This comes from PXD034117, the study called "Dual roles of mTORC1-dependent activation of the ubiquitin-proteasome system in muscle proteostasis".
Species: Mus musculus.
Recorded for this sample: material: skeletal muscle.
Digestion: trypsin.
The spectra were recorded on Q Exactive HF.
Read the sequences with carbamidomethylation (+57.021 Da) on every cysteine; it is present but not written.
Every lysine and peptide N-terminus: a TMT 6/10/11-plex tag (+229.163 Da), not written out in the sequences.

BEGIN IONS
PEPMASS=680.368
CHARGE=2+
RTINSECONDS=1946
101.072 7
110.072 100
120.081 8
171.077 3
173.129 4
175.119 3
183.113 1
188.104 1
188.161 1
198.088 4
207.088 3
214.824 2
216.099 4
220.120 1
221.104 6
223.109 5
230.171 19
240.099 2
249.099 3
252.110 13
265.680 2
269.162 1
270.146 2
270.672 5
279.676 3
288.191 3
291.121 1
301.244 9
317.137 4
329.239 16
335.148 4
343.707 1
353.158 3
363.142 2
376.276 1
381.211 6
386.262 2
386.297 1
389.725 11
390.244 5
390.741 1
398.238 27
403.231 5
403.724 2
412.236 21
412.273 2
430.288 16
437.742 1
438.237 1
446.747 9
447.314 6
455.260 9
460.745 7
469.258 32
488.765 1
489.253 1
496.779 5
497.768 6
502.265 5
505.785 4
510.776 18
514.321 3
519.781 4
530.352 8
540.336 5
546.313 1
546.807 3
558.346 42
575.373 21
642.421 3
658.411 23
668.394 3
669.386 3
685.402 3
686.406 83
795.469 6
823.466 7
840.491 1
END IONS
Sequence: VTQQHNTVFG
Confidence: 99%
Monoisotopic mass: 1358.7146 Da; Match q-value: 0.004; Protein: GMP reductase 1 (Gmpr, Q9DCZ1); Order not shown by the fragments: F9-G10
Identified fragments: 101.07 imm Q; 110.07 imm H; 120.08 imm F; 188.10 internal-NT-CO; 198.09 internal-NT-H2O; 216.10 internal-NT; 223.11 y2+; 230.17 whole tag; 252.11 internal-HN; 301.24 a1+; 329.24 b1+; 335.15 internal-HNT-H2O; 353.16 internal-HNT; 403.23 b5-H2O++; 403.72 b5-NH3++; 412.24 b5++; 412.27 b2-H2O+; 430.29 b2+; 460.75 b6-NH3++; 469.26 b6++; 510.78 b7-H2O++; 519.78 b7++; 530.35 a3+; 540.34 b3-H2O+; 558.35 b3+; 658.41 a4+; 668.39 b4-H2O+; 669.39 b4-NH3+; 686.41 b4+; 795.47 a5+; 823.47 b5+